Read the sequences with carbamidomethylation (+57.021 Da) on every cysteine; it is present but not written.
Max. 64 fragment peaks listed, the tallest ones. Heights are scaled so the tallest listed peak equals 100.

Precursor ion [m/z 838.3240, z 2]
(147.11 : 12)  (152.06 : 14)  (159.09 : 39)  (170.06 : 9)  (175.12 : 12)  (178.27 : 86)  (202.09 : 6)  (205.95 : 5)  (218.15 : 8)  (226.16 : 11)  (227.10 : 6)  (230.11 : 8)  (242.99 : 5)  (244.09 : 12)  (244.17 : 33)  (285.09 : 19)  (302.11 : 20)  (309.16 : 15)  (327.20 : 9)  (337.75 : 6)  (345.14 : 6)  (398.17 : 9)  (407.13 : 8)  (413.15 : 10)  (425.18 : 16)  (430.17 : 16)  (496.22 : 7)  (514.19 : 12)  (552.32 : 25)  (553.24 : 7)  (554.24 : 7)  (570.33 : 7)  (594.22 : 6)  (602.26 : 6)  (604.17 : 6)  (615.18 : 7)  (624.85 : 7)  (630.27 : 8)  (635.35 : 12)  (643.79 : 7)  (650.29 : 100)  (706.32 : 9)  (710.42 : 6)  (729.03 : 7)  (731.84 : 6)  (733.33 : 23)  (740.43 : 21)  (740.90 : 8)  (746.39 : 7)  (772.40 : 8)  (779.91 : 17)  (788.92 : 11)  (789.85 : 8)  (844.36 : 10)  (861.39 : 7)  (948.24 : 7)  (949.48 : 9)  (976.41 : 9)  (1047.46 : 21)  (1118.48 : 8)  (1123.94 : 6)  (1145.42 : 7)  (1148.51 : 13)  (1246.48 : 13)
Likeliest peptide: WDQTADQT[Phospho]PGAT[Phospho]PK - near certain
Calculated mass: 1674.6328 Da; Precursor mass error: +0.4 ppm; Intensity explained: 51%; Backbone bonds with an ion: 9 of 13; Measured neutral mass: 1674.633 Da; Stretches of unproven order: W1-D2, T4-A5, D6-T8
What each peak is:
| m/z | ion |
|---|---|
| 147.11 | y1 |
| 244.17 | y2 |
| 425.18 | y3 |
| 496.22 | y4 |
| 553.24 | y5 |
| 650.29 | y6 |
| 1246.48 | y11 |
| 302.11 | b2 |
| 430.17 | b3 |
| 602.26 | b5 |
| 226.16 | y2-H2O |
| 327.20 | y3-H3PO4 |
| 552.32 | y6-H3PO4 |
| 733.33 | y7-H3PO4 |
| 861.39 | y8-H3PO4 |
| 976.41 | y9-H3PO4 |
| 1047.46 | y10-H3PO4 |
| 1148.51 | y11-H3PO4 |
| 413.15 | b3-NH3 |
| 514.19 | b4-NH3 |
| 230.11 | internal QT |
| 244.09 | internal DQ |
| 345.14 | internal DQT |
| 407.13 | internal QT[Phospho]P |
| 159.09 | immonium W |

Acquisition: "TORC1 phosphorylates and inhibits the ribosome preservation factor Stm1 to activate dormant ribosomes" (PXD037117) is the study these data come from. Species in the dataset: Saccharomyces cerevisiae and Homo sapiens. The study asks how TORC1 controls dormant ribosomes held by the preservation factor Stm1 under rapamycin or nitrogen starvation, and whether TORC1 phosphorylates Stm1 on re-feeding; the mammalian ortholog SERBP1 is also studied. Conditions of this sample: extract: phosphopeptides (Fe(III)-IMAC enrichment). Spectrometer: Orbitrap Fusion Lumos.